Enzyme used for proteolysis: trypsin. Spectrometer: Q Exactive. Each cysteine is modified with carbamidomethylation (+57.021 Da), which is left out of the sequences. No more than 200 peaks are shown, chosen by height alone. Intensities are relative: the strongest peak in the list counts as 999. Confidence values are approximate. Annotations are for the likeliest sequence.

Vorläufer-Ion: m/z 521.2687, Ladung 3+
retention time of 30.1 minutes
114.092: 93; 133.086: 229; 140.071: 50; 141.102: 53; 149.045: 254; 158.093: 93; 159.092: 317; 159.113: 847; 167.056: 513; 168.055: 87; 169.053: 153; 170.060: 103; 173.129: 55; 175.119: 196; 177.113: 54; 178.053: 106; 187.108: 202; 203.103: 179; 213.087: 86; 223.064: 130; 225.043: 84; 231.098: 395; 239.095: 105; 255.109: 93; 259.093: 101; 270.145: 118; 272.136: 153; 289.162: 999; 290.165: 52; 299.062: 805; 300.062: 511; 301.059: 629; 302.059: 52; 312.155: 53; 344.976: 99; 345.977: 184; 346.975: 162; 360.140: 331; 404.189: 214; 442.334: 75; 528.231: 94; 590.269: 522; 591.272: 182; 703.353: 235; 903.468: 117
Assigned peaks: y1 (175.119), y2 (289.162), y3 (404.189), y4 (590.269), y5 (703.353), y7 (903.468), b2 (187.108), y1-NH3 (158.093), y2-NH3 (272.136), b3-H2O (270.145), b5-H2O (528.231), a2 (159.113), int TE-CO (203.103), int TE-H2O (213.087), int TE (231.098), int EE (259.093), int TEE (360.140), imm W (159.092), y2 isotope (290.165), y4 isotope (591.272)
Rank 1: SVTEEISIIWDNR - tentative, 50% / SVTEEISLIWDNR - tentative, 50%
Leucine and isoleucine cannot be told apart here.